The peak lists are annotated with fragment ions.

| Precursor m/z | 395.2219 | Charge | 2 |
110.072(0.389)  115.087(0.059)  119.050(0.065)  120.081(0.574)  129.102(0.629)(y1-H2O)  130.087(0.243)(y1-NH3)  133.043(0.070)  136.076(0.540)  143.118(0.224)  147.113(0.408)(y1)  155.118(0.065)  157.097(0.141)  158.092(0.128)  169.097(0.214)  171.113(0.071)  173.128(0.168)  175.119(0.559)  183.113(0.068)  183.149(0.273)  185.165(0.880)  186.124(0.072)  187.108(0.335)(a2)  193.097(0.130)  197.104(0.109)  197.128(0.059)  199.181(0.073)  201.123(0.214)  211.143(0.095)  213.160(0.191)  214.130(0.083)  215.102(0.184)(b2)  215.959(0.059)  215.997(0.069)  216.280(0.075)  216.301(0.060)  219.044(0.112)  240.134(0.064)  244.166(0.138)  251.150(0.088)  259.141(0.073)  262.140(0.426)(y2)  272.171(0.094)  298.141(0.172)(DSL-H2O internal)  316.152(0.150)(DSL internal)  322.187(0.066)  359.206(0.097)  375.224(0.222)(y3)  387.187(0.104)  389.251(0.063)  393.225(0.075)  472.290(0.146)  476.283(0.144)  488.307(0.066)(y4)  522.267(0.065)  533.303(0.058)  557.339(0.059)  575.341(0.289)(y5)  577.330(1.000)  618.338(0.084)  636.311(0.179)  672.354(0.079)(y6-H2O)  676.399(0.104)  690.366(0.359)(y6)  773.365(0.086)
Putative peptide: VDSLIDK
How sure: confident
Alternative assignments: -
Mods: none | Chemical formula: C34H60N8O13 | Theoretical neutral mass: 788.4280 Da | Intensity explained: 29% | Bonds covered: 6 of 6 | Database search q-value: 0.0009 | Order not shown by the fragments: none
Likely co-fragmented peptide: SPILHNEAFR (3+, m/z 395.21): 175.119 y1, 322.187 y2, 393.225 y3, 522.267 y4, 636.311 y5, 773.365 y6

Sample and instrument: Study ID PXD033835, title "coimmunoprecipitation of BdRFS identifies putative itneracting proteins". Origin (species): Brachypodium distachyon. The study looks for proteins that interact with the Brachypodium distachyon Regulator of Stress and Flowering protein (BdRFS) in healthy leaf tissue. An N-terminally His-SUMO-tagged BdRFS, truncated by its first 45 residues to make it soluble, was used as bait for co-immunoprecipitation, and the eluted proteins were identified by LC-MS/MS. Sample details: material: leaf; health: healthy; extract: co-immunoprecipitation eluate, in-gel trypsin digest. The protease here was trypsin. Which instrument and fragmentation? Q Exactive HF and HCD.